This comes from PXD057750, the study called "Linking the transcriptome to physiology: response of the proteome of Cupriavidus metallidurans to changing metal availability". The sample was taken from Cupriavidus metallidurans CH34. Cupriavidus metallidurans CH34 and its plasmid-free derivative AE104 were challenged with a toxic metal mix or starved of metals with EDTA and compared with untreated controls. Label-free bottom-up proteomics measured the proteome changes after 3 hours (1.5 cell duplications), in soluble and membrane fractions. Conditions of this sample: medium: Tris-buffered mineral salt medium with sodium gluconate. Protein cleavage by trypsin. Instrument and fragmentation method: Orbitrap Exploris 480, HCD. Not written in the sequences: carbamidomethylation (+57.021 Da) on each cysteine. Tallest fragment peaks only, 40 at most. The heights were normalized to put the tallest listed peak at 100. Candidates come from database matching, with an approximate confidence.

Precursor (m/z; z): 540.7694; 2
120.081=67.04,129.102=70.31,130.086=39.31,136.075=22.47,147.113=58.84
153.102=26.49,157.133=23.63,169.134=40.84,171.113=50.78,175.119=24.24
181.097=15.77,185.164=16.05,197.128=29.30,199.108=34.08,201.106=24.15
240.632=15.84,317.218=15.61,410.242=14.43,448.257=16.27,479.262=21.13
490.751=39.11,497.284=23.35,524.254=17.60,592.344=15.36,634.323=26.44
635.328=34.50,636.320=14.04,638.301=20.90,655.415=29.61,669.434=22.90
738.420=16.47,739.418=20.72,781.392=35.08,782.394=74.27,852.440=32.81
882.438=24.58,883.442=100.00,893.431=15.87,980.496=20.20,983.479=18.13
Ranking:
1) PMTLYWGGR, 65%
2) something else, 35%
Precursor neutral mass: 1079.524 Da
Interpreted peaks: immonium Y = 136.075; y1 = 175.119; a2 = 201.106; y5 = 638.301; y7 = 852.440; y8 = 983.479